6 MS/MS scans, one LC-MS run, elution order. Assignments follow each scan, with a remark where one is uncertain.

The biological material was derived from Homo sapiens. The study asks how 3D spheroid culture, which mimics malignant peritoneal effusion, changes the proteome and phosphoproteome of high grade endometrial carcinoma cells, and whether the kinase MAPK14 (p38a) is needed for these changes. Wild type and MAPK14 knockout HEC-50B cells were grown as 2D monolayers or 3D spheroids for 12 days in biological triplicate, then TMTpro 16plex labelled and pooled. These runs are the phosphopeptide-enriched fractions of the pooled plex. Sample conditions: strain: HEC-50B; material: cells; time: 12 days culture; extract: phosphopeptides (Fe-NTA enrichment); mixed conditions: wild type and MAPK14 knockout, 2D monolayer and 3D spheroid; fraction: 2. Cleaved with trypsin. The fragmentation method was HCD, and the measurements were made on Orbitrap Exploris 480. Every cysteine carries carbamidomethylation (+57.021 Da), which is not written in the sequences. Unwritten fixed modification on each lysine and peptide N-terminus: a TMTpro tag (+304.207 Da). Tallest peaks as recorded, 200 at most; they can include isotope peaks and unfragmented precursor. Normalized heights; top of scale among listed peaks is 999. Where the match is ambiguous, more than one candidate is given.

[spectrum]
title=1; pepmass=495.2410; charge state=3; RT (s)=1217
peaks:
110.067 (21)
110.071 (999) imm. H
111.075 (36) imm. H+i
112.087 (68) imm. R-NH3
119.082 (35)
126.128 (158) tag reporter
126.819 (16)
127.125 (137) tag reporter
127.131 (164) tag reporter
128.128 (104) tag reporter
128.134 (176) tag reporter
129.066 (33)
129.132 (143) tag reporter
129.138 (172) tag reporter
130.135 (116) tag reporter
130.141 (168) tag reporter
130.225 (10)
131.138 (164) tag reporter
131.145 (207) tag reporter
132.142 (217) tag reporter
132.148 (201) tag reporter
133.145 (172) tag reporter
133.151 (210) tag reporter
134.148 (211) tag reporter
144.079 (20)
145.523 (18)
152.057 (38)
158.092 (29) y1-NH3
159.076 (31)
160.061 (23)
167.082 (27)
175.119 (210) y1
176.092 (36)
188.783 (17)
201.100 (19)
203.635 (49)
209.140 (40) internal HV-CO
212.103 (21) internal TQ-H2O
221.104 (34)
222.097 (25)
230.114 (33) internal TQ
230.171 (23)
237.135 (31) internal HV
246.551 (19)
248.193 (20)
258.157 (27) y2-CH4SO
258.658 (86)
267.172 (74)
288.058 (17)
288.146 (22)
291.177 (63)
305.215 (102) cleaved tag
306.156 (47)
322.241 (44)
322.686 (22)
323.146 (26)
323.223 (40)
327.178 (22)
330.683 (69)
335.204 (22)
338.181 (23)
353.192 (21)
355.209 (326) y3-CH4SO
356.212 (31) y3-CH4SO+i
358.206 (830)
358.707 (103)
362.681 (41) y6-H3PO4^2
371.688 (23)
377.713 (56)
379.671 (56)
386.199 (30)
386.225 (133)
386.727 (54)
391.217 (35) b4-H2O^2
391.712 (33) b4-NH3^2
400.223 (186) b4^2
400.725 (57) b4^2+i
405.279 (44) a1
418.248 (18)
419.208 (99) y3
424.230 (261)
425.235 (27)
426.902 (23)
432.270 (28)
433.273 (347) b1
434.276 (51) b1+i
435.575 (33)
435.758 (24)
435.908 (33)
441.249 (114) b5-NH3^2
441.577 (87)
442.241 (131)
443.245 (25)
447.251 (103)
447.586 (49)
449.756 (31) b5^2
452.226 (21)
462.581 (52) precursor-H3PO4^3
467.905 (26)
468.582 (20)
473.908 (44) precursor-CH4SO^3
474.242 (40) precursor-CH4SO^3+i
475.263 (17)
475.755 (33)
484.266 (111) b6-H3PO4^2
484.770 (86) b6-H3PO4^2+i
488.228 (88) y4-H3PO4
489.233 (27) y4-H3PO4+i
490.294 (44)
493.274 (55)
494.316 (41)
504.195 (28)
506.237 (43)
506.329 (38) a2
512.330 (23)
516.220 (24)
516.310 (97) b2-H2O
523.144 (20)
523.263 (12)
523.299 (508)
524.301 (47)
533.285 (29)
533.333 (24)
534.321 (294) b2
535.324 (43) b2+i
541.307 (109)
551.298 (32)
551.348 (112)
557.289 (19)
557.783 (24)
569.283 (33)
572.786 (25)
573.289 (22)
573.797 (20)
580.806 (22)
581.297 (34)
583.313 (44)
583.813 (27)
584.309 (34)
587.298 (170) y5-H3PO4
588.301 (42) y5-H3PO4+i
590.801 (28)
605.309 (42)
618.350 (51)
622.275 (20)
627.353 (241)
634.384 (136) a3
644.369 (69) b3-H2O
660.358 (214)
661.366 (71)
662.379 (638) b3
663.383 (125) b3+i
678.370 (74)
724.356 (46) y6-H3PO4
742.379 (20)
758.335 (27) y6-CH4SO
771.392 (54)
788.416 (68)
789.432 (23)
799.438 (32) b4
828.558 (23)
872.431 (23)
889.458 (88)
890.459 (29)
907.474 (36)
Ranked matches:
1. QTQHVS[Phospho]PM[Oxidation]R	confident, 99%
Elemental formula: C52[13C]7H100N17[15N]2O21PS
Precursor mass error: +2.5 ppm
Order taken from the database: P7-M8

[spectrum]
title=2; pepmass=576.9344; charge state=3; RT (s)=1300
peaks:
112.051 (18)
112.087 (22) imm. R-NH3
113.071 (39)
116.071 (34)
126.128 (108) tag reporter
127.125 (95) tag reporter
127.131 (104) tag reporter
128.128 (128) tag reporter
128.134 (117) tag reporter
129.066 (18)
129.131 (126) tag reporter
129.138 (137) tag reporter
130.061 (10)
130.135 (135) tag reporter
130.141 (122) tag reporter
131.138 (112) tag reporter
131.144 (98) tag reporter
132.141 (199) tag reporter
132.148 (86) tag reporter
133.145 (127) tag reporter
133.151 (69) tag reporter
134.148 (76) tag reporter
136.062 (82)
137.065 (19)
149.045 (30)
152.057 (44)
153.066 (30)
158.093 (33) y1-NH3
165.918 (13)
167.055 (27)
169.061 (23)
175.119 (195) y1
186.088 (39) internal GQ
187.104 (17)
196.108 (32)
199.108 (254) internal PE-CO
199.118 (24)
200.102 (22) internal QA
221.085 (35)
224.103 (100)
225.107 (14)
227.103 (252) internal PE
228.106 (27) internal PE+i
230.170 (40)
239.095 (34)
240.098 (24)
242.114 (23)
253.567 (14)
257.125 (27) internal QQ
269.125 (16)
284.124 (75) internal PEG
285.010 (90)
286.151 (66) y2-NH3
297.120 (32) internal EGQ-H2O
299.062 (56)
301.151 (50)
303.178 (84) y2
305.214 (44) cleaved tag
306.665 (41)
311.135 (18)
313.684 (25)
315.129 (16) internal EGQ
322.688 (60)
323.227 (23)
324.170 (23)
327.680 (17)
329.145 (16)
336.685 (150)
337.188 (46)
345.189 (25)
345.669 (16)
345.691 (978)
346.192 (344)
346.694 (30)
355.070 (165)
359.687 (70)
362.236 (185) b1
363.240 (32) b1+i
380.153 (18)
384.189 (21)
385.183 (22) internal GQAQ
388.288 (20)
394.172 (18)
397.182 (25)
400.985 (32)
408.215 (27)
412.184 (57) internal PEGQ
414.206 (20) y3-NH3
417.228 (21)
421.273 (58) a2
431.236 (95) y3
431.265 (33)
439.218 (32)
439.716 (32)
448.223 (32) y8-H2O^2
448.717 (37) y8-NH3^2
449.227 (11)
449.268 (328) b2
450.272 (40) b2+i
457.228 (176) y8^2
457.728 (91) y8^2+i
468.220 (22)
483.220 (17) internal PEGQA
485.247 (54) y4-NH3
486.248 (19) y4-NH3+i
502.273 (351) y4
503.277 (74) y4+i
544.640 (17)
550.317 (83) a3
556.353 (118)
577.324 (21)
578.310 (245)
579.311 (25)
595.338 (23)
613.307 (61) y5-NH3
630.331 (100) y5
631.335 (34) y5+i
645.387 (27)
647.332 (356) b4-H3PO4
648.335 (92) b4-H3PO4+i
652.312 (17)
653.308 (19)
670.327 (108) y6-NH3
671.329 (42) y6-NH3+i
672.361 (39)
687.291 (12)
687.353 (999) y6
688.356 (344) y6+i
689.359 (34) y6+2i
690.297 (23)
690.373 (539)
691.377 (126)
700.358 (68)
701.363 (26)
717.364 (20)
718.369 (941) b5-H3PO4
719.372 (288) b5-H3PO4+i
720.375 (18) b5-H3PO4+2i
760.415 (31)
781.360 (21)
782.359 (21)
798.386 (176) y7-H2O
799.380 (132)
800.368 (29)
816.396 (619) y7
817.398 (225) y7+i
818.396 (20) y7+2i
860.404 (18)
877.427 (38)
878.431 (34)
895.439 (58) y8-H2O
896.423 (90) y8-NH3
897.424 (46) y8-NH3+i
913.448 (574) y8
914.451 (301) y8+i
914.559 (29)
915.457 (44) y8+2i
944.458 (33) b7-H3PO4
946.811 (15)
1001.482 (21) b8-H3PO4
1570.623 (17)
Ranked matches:
1. GSES[Phospho]APEGQAQQR	confident, 98%
Elemental formula: C60[13C]7H111N20[15N]2O29P
Precursor mass error: +0.8 ppm
Order taken from the database: E3-A5

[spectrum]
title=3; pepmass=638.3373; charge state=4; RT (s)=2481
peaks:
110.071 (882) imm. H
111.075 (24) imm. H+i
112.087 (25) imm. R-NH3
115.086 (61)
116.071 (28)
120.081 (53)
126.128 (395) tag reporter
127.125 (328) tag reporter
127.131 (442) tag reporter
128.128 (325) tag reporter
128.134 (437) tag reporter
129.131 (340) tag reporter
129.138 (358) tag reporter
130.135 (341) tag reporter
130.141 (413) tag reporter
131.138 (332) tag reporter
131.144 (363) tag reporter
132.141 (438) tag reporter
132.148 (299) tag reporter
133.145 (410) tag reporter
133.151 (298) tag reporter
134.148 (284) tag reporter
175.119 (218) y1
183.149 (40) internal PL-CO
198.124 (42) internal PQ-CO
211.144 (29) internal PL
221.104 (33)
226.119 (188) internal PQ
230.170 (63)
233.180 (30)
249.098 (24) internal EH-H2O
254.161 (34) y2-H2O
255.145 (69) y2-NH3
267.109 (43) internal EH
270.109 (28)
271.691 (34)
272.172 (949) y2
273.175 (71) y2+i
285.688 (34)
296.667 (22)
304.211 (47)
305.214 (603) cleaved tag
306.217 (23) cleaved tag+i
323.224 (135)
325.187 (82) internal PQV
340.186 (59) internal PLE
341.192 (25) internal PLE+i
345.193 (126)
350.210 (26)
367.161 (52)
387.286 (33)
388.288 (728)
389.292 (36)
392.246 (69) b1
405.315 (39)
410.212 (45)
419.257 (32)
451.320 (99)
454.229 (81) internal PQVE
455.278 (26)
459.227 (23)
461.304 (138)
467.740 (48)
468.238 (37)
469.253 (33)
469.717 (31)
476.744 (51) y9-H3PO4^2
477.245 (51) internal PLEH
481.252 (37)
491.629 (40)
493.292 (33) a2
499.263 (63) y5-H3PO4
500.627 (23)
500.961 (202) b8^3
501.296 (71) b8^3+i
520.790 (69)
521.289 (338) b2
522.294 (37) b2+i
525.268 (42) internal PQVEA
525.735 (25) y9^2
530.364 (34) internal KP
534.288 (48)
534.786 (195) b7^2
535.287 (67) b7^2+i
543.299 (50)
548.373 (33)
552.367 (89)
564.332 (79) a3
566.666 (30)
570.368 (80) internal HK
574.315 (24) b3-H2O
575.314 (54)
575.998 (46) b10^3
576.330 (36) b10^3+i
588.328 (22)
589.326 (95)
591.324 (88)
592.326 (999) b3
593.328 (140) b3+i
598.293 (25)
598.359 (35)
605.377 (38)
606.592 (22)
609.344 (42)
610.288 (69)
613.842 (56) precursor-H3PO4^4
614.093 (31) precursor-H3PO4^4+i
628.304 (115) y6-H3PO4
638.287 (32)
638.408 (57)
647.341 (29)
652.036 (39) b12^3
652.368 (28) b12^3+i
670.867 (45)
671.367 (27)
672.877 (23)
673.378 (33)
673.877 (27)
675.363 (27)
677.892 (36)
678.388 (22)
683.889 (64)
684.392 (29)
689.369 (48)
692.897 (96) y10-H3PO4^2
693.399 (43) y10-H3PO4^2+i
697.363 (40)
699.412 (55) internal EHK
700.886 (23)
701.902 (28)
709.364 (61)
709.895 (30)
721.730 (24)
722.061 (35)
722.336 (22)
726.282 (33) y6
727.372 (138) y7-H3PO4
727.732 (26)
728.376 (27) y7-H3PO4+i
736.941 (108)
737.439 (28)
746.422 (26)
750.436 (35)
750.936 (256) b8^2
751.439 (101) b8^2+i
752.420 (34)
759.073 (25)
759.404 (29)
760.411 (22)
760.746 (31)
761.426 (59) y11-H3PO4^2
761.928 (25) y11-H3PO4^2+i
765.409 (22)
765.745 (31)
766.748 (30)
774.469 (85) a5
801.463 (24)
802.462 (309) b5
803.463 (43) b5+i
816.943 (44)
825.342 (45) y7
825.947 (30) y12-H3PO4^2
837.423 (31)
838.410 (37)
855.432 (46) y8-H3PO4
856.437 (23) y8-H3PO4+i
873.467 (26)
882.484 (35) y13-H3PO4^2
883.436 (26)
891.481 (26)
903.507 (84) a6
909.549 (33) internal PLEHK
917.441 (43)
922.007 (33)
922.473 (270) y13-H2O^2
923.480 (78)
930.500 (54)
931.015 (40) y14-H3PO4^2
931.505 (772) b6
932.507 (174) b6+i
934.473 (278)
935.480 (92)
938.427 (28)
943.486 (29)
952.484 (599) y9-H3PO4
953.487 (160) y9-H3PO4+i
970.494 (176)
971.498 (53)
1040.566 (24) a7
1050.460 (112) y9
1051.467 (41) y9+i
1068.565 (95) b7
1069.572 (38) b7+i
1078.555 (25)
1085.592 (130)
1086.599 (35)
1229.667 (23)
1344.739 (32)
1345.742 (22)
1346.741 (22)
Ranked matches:
1. SEAPLEHKPQVEASS[Phospho]PR	probable, 90%
2. SEAPLEHKPQVEAS[Phospho]SPR	unlikely, 10%
Elemental formula: C95[13C]14H179N26[15N]4O37P
Precursor mass error: +2.5 ppm
Order taken from the database: P4-L5, P9-Q10, A13-S15

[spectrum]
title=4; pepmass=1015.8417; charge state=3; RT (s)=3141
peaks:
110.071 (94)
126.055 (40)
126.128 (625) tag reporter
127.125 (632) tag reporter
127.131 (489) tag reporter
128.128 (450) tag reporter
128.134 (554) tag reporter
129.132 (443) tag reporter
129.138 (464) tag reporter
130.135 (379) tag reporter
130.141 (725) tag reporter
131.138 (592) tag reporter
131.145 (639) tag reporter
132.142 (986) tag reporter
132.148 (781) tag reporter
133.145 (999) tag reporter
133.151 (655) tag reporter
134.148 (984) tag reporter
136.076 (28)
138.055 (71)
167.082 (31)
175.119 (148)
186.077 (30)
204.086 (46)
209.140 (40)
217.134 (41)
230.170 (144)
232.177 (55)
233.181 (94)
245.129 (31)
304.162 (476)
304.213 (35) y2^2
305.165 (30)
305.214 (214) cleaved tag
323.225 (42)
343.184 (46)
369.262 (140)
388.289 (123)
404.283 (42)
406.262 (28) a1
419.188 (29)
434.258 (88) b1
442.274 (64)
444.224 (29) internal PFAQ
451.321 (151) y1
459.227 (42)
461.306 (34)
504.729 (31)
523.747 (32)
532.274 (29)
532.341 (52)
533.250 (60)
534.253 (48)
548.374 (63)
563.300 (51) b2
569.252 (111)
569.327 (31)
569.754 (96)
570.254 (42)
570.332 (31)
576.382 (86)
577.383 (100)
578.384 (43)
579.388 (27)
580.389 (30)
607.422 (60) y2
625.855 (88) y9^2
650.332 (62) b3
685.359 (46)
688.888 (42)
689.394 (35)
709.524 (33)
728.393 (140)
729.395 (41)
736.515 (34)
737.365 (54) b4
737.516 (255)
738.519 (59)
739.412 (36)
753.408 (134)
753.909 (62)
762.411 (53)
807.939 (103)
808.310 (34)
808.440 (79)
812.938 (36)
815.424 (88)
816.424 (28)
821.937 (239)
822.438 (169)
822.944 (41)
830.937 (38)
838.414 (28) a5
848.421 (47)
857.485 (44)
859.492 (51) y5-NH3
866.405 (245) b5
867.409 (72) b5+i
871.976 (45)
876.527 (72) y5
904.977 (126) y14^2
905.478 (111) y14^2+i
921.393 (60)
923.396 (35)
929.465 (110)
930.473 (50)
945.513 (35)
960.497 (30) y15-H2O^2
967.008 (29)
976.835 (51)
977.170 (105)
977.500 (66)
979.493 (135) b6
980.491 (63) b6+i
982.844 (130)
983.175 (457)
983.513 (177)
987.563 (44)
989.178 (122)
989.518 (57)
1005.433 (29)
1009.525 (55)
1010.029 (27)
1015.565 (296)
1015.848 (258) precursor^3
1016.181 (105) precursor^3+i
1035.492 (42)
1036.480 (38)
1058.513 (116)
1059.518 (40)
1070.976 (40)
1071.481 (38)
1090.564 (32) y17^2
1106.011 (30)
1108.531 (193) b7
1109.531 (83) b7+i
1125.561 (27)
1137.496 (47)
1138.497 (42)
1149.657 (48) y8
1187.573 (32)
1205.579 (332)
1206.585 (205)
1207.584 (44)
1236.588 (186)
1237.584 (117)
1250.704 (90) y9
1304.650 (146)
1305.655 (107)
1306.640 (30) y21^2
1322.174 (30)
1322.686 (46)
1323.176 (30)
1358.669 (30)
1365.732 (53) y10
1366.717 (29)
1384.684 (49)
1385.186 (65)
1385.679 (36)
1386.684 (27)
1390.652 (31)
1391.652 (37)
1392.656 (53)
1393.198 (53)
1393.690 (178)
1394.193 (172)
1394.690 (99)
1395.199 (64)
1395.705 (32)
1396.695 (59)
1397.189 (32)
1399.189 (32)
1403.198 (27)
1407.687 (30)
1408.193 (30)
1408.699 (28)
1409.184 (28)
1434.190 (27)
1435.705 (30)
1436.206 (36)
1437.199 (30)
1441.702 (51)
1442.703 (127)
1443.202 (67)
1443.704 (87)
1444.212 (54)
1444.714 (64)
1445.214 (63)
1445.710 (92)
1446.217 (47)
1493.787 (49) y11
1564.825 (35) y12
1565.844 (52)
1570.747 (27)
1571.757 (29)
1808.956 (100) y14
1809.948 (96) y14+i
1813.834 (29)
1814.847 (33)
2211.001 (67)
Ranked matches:
1. EESSELEQ[Deamidated]PFAQDTSSVGPDRK	possible, 60%
2. EESSELEQPFAQDTSSVGPDRK via the M+1 peak	possible, 40%

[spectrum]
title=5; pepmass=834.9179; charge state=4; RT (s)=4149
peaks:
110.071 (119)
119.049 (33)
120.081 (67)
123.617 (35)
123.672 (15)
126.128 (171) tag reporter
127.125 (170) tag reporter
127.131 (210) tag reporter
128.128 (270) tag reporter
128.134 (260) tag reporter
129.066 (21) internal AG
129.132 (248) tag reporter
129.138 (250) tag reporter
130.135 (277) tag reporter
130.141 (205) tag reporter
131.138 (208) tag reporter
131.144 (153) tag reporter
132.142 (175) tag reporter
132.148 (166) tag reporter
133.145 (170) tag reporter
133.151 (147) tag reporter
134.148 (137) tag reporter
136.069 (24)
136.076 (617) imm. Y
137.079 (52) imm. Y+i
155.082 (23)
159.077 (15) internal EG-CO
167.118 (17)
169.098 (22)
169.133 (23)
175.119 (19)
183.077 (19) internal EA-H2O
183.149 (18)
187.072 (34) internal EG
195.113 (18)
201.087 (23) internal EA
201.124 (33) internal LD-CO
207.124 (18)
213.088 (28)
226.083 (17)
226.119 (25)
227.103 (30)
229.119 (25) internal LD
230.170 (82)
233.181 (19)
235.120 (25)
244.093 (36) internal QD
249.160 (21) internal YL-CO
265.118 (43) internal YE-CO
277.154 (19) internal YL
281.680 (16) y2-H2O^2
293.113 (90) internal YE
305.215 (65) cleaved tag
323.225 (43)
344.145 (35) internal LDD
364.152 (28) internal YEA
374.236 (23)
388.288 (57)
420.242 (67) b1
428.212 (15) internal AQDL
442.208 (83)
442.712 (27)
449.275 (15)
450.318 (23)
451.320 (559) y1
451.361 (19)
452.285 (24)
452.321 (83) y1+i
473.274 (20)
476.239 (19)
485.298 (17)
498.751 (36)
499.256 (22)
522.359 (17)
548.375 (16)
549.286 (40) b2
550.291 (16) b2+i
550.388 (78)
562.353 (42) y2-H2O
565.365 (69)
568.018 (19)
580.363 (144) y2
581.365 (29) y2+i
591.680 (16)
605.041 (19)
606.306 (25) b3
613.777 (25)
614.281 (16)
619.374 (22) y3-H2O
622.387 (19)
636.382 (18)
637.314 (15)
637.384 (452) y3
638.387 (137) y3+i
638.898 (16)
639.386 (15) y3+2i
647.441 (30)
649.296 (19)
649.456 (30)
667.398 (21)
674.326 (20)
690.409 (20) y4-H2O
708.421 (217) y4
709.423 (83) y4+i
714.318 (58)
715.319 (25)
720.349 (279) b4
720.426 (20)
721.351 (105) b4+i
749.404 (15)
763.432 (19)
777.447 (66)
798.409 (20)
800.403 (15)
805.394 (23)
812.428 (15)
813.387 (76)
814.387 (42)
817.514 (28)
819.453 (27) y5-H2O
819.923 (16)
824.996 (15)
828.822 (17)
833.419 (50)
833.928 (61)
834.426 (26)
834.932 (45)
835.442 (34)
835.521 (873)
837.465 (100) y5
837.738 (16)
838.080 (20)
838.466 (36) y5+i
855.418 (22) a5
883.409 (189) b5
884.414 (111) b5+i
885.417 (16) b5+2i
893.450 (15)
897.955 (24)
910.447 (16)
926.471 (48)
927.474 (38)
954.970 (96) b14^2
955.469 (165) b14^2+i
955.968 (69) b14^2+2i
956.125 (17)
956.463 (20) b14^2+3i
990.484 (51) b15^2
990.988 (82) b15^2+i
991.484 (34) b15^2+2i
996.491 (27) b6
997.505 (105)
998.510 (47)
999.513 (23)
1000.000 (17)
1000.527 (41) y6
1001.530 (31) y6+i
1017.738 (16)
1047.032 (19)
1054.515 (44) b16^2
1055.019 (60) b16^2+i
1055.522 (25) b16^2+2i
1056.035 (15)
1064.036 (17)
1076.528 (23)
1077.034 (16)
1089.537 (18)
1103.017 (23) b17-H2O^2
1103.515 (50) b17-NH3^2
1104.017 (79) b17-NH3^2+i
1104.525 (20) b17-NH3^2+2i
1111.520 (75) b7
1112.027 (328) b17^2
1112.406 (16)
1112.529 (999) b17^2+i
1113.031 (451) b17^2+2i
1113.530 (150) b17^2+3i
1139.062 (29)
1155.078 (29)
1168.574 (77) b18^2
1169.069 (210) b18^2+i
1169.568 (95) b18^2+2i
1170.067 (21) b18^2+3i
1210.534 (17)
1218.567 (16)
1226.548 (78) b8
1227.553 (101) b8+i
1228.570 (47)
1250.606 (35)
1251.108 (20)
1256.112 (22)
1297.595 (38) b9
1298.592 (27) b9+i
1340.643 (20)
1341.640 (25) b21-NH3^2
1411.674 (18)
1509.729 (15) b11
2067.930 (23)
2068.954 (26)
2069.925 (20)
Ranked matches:
1. DEGNYLDDALVRQDAQDLYEAGEK via the M+1 peak	probable, 90%
Elemental formula: C131[13C]14H225N33[15N]4O52
Order taken from the database: L10-V11, R12-D14

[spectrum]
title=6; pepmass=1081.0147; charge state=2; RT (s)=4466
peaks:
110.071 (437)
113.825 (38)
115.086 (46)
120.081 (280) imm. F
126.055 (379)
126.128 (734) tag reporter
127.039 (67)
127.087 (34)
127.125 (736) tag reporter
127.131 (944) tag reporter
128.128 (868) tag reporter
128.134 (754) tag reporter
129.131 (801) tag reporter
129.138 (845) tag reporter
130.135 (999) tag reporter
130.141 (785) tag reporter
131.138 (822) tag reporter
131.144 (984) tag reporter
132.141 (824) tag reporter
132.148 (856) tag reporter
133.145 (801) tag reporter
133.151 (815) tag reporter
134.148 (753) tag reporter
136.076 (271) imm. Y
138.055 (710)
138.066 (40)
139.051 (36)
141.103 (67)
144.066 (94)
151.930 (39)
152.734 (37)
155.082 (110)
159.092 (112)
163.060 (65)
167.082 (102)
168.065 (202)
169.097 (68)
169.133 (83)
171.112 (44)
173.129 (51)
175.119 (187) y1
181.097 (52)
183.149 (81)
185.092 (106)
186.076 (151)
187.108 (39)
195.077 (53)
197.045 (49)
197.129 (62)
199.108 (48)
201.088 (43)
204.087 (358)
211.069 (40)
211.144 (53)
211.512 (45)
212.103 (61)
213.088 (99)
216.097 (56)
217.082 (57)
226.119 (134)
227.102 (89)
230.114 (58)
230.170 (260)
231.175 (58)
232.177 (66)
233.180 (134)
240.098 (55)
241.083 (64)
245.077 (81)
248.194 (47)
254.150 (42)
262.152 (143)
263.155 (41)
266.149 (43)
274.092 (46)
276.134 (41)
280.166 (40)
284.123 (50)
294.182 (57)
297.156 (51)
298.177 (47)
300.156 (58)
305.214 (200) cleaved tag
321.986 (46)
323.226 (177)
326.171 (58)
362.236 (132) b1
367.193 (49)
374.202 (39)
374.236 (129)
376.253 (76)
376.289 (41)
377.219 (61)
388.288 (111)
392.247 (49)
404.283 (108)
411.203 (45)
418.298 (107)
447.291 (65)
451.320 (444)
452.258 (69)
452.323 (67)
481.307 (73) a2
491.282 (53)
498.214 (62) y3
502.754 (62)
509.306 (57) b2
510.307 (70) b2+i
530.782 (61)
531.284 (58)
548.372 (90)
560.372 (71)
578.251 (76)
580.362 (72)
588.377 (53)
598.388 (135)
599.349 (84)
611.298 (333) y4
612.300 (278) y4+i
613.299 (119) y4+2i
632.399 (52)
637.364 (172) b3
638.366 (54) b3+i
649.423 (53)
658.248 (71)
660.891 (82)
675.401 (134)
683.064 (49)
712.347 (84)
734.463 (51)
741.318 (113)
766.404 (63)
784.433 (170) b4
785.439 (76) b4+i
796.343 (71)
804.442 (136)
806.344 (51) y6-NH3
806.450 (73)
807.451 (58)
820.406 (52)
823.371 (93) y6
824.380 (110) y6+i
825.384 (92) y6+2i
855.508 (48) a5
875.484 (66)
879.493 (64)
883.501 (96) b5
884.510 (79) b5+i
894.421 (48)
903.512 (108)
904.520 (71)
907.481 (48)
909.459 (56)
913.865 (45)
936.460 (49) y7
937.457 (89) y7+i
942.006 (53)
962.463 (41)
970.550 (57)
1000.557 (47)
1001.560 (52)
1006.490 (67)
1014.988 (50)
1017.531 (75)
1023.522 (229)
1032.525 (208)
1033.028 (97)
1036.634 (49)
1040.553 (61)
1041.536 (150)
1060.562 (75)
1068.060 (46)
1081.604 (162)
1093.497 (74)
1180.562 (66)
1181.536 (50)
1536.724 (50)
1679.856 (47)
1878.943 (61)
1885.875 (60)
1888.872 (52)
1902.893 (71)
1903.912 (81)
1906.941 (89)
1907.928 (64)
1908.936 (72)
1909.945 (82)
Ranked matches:
1. GFQFVSS[Phospho]SLPDICYR via the M+1 peak	possible, 45%
2. GFQFVS[Phospho]SSLPDICYR via the M+1 peak	unlikely, 30%
3. GFQFVSSS[Phospho]LPDICYR via the M+1 peak	unlikely, 20%